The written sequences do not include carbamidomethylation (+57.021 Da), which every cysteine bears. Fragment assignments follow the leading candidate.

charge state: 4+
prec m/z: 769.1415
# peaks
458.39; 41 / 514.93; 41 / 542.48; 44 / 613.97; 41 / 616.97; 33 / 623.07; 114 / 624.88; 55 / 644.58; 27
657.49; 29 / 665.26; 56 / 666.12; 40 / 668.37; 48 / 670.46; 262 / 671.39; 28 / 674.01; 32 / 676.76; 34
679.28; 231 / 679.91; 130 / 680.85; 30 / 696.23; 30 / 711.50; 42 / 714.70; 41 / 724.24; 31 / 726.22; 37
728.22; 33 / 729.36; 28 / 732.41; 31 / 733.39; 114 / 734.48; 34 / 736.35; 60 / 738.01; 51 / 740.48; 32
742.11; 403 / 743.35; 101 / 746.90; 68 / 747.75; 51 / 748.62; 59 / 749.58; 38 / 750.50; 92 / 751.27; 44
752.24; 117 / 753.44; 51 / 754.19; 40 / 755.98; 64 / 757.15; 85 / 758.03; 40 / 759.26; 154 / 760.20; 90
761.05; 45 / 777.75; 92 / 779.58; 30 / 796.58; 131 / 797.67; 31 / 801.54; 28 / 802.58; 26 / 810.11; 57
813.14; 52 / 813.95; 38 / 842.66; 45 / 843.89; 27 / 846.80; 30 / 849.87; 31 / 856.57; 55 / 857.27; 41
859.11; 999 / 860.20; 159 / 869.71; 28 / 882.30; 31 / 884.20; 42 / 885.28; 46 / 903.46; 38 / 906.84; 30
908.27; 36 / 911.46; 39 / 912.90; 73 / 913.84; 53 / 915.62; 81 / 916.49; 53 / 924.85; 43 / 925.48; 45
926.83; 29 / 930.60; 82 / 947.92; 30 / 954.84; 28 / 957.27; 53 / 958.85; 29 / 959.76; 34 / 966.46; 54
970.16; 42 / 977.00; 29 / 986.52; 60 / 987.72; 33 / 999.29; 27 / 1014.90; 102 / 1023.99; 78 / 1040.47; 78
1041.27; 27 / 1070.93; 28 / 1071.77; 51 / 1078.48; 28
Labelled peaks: 859.11 [y15 2+], 742.11 [y13 2+], 679.28 [b11 2+], 796.58 [b13 2+], 623.07 [b10 2+], 777.75 [y14 2+], 915.62 [y16 2+ or b7]
Ranking: {"DTDRQWLIDTLYAFNSGAVDRFQTLK": "almost certain"}
Modified residues: none | Elemental formula: C138H209N37O43 | Precursor mass error: +2.1 ppm | Intensity explained: 30% | Protein match: 26S proteasome non-ATPase regulatory subunit 13 (Psmd13, Q9WVJ2) | Position in protein: 227-252 | Protein's organism: Mus musculus | Measured neutral mass: 3072.537 Da | Residues the ladder does not order: D1-T10, F14-K26

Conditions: Organism of origin: Mus musculus. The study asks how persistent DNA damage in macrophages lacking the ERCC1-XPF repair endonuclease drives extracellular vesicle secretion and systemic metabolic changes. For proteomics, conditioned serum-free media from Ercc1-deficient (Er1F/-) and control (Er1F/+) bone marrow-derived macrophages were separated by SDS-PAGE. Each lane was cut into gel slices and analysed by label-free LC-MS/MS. Conditions of this sample: run type: fraction series; material: bone marrow-derived macrophage conditioned medium; medium: serum-free medium; time: 24 hours culture; extract: SDS-PAGE gel slices, in-gel trypsin digest. The peptides result from digestion with trypsin. What were the spectra measured on? LTQ Orbitrap. The fragment scans are low resolution (about ±0.5 m/z).